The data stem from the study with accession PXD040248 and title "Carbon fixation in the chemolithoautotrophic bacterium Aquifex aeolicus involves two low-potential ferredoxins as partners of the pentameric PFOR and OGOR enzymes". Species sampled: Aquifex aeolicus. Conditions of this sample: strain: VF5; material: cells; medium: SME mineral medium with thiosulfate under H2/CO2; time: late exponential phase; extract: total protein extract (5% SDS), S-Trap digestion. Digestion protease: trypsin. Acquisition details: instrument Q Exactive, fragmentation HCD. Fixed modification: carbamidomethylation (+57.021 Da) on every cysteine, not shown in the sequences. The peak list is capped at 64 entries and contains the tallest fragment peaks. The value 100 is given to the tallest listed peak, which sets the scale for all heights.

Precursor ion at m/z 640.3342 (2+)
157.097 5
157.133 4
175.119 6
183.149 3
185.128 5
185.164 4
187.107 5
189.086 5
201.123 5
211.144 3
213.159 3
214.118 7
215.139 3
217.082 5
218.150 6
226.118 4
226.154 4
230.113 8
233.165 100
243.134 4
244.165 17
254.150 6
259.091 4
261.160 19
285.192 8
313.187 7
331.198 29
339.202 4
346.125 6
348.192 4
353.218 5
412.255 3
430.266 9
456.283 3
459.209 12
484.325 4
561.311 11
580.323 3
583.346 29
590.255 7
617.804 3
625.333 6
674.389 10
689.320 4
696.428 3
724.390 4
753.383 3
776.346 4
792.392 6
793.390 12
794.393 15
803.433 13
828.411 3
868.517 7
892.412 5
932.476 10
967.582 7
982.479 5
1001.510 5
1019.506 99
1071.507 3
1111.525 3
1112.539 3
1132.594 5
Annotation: 244.17 y2 +PK; 331.20 y3 +S; 430.27 y4 +V; 561.31 y5 +M; 674.39 y6 +L; 803.43 y7 +E; 932.48 y8 +E; 1019.51 y9 +S; 1132.59 y10 +I; 261.16 b2 +FI; 348.19 b3 +S; 226.15 y2-18; 313.19 y3-18; 412.26 y4-18; 233.17 a2; 187.11 int(VS); 189.09 int(SE-28); 201.12 int(IS); 215.14 int(EL-28); 217.08 int(SE); 243.13 int(EL); 259.09 int(EE); 346.13 int(SEE); 459.21 int(ISEE)
ID: FISEELMVSPK
Match confidence: 99%
Close rivals: none close
Mods: none | Formula: C58H94N12O18S | Theoretical neutral mass: 1278.6530 Da | Mass error: +0.7 ppm | Share of listed intensity explained: 63% | Protein match: Malate dehydrogenase 1 (mdh1, O67655) | Protein's organism: Aquifex aeolicus | Measured neutral mass: 1278.654 Da | Stretches of unproven order: P10-K11